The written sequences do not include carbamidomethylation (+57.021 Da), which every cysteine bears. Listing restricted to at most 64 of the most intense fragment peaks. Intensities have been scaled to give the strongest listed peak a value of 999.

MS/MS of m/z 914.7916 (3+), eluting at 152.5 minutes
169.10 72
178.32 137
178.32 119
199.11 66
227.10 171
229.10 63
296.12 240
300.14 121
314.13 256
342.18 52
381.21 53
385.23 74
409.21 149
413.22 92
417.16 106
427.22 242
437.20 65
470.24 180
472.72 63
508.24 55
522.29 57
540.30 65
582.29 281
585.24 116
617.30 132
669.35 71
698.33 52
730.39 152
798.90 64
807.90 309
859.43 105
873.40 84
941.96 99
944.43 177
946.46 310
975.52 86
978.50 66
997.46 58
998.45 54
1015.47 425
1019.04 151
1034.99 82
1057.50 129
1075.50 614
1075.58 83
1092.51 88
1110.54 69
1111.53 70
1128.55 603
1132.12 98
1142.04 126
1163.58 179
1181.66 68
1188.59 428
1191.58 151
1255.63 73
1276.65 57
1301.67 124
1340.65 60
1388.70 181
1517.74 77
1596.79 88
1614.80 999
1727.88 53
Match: APMISVNCAAIPESLIESELFGHEK
ID confidence: 98%
Chemical formula: C120H192N30O39S2
Calculated monoisotopic mass: 2741.3404 Da
Precursor mass error: +4.6 ppm
Matched intensity: 73%
Neutral mass: 2741.353 Da
Order not fixed by the main ion series: A1-P2, S5-C8, G22-K25
Assigned peaks: 1614.80 (y14+); 1075.50 (y9+); 1128.55 (b11+); 1188.59 (y10+); 1015.47 (b10+); 946.46 (y8+); 807.90 (y14++); 314.13 (PES internal); 427.22 (IPES internal); 296.12 (PES-H2O internal); 1388.70 (y12+); 470.24 (y4+); 944.43 (b9+); 227.10 (PE internal); 730.39 (y6+); 617.30 (y5+); 1057.50 (y9-H2O+); 1301.67 (y11+); 300.14 (b3+); 417.16 (NCAA internal); 859.43 (y7+); 413.22 (b4+); 1596.79 (y14-H2O+); 873.40 (b8+); 1517.74 (y13+); 385.23 (a4+); 169.10 (b2+); 669.35 (PESLIE internal); 1111.53 (b11-NH3+); 1110.54 (b11-H2O+); 199.11 (PE-CO internal); 540.30 (PESLI internal); 798.90 (y14-H2O++); 229.10 (PM internal); 997.46 (b10-H2O+); 998.45 (b10-NH3+); 1727.88 (y15+); 342.18 (PMI internal)

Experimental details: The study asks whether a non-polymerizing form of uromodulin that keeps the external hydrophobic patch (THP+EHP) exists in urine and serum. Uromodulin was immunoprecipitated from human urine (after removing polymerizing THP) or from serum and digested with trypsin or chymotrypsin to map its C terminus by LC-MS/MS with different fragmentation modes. The proteins had been digested by trypsin. The fragments were produced by HCD.